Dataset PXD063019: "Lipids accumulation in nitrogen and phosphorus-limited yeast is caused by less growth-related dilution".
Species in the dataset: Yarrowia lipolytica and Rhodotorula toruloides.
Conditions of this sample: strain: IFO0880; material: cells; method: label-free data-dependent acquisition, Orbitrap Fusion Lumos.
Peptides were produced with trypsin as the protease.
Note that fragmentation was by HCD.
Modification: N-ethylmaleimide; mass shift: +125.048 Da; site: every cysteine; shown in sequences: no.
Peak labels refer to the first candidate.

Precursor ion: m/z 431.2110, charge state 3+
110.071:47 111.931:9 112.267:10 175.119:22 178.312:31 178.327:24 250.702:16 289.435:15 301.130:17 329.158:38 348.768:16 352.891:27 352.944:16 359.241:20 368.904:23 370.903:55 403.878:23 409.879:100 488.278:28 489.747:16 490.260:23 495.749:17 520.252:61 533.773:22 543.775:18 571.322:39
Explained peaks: y1 175.119, y3 359.241, y4 488.278, b4 520.252, b5(2+) 329.158, y5-CH4SO 571.322, precursor-CH4SO(3+) 409.879, immonium H 110.071
Candidates:
1. RSFEHM[Oxidation]EAIR | 0.99
Modifications: oxidation on M6; Elemental formula: C54H86N18O17S; Monoisotopic mass: 1290.6139 Da; Mass error: -2.1 ppm; Cleavages seen: 5 of 9; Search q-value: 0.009; Neutral mass: 1290.611 Da; Stretches of unproven order: R1-E4, A8-I9